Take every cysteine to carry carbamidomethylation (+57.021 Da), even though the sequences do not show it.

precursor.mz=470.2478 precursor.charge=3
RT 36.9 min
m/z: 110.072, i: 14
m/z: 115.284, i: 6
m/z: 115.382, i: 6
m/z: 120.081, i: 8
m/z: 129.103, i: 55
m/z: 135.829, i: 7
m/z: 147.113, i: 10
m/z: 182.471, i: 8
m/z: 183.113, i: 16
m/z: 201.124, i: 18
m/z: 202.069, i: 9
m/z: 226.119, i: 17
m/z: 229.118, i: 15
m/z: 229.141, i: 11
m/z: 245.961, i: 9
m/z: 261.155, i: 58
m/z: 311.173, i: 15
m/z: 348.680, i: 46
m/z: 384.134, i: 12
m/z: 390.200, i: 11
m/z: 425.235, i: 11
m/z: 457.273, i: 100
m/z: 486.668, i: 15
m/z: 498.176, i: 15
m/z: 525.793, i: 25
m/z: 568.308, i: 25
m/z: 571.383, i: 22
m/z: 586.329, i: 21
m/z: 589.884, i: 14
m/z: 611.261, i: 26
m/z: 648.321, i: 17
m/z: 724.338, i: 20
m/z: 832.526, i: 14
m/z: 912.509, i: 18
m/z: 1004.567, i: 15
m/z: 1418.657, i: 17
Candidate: LN[Deamidated]MHNLVEPVNK
ID confidence: very high
Theoretical neutral mass: 1407.7180 Da
Matched intensity: 62%
From protein: mRNA-decapping enzyme 1A (DCP1A, Q9NPI6)
Species: Homo sapiens
Order taken from the database: M3-H4, P9-V10
Labelled peaks:
ion	m/z
immonium H	110.07
y1-H2O	129.10
y1	147.11
a2	201.12
b2	229.12
y4²⁺	229.14
y2	261.16
int(N[Deamidated]MH)	384.13
int(VEPV)	425.24
y4	457.27
int(N[Deamidated]MHN)	498.18
y5-H2O	568.31
y5	586.33
b5	611.26
y11²⁺	648.32
b6	724.34
y8	912.51

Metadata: The sample analysed here came from Homo sapiens. Digestion of the proteins employed trypsin. Tandem mass spectra were obtained by HCD.